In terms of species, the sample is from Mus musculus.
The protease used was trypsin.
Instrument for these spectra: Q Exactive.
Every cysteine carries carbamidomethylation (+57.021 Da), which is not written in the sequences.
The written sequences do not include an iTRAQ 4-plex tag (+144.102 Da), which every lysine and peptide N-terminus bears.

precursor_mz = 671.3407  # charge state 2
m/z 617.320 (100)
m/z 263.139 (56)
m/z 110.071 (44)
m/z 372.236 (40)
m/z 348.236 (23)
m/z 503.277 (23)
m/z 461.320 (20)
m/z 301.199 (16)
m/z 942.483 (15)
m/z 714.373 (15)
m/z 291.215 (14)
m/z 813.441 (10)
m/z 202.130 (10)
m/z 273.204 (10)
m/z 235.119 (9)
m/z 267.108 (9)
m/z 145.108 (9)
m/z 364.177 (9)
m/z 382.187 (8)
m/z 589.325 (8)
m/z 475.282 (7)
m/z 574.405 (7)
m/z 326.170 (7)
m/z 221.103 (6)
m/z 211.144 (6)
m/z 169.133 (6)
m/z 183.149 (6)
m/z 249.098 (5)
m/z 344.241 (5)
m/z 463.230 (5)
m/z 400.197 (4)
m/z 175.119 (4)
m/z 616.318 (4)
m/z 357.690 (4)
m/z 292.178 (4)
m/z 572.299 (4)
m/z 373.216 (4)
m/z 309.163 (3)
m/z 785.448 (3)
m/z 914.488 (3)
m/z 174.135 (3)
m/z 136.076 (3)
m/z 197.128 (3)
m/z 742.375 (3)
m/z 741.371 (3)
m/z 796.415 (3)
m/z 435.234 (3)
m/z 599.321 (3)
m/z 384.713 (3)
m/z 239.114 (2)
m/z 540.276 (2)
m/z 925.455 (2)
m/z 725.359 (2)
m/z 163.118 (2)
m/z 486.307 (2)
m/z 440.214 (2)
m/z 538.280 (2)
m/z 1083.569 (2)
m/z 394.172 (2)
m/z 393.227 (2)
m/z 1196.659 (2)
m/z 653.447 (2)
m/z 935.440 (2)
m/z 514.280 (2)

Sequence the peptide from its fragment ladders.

The precursor ion (m/z 671.3407, charge 2+) has a neutral mass of 1340.667 Da.

y ladder (C-terminus first), start = water + proton (19.018):
y2 263.139: +244.121 = maybe F + P, or L/I + M; order not shown
y3 400.197: +137.058 = H
y(n) 725.359: +325.162 = an unresolved gap
What remains between the final y ion and the whole peptide (MH+)? 616.32 = an unresolved gap

The b ladder begins at 1.007 (a proton) and is read from the N-terminus:
b1 202.130: +201.123 = G with the terminal +144.10
b2 301.199: +99.069 = V
b3 372.236: +71.037 = A
b4 503.277: +131.041 = M
b5 617.320: +114.043 = N
b6 714.373: +97.053 = P
b7 813.441: +99.068 = V
b8 942.483: +129.042 = E
Spacing between the final b ion and MH+ minus water: 381.18 = an unresolved gap

These steps get as far as GVAMNPVEH[244.121], leaving the gaps open.

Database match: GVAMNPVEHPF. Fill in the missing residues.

PF weighs 244.121, for the gap of 244.121.
Its calculated mass is 1340.667 Da, and the precursor gives 1340.667.

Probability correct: 0.99
Ion assignments: 617.320: b5 | 263.139: y2 | 110.071: Imm-H | 372.236: b3 | 503.277: b4 | 301.199: b2 | 942.483: b8 | 714.373: b6 | 813.441: b7 | 202.130: b1 | 273.204: a2 | 235.119: int HP | 267.108: int EH | 145.108: whole tag | 382.187: y3-H2O | 589.325: a5 | 475.282: a4 | 326.170: int PVE | 169.133: int PV-CO | 249.098: int EH-H2O | 344.241: a3 | 463.230: int PVEH | 400.197: y3 | 785.448: a7 | 914.488: a8 | 174.135: a1 | 197.128: int PV | 796.415: b7-NH3 | 239.114: int EH-CO | 540.276: b9^2 | 925.455: b8-NH3 | 725.359: y6 | 440.214: int NPVE